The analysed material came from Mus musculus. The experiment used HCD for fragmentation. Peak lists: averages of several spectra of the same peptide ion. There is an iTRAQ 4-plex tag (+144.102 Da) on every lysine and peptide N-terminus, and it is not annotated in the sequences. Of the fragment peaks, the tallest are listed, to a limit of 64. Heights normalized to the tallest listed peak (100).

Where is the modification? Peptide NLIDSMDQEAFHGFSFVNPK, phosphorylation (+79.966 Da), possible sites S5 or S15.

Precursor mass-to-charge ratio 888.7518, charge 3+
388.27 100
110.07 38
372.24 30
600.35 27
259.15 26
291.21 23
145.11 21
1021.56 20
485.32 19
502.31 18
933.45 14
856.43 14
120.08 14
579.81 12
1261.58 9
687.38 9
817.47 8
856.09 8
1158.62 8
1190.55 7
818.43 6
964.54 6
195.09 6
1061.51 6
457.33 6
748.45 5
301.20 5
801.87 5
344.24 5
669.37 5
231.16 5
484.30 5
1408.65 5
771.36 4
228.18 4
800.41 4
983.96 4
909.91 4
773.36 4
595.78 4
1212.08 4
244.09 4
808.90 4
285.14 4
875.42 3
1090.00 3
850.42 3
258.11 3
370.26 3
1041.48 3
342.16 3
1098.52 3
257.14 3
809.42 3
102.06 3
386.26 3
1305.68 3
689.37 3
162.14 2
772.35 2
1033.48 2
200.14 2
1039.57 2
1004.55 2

Looking at b5 at 687.38, b7 at 933.45 and b10 at 1261.58, the match is with S15, not with S5. The modification lies on S15, hence NLIDSMDQEAFHGFS(ph)FVNPK.

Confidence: very high, 99%
Annotated peaks: 291.21 [y1], 388.27 [y2], 502.31 [y3], 748.45 [y5], 259.15 [b1], 372.24 [b2], 485.32 [b3], 600.35 [b4], 687.38 [b5], 818.43 [b6], 933.45 [b7], 1061.51 [b8], 1190.55 [b9], 1261.58 [b10], 1408.65 [b11], 773.36 [b12^2+], 801.87 [b13^2+], 370.26 [y2-18], 484.30 [y3-18], 817.47 [y6-98], 964.54 [y7-98], 1021.56 [y8-98], 1158.62 [y9-98], 579.81 [y9-98^2+], 1305.68 [y10-98], 983.96 [y16-98^2+], 1041.48 [y17-98^2+], 669.37 [b5-18], 800.41 [b6-18], 909.91 [b15-98^2+], 1090.00 [b18-98^2+], 231.16 [a1], 344.24 [a2], 457.33 [a3], 856.09 [p-98^3+], 195.09 [int. HG], 244.09 [int. DQ], 257.14 [int. FH-28], 258.11 [int. QE], 285.14 [int. FH], 342.16 [int. FHG], 102.06 [imm. E], 110.07 [imm. H], 120.08 [imm. F], 145.11 [tag ion], 856.43 [p-98^3+ isotope]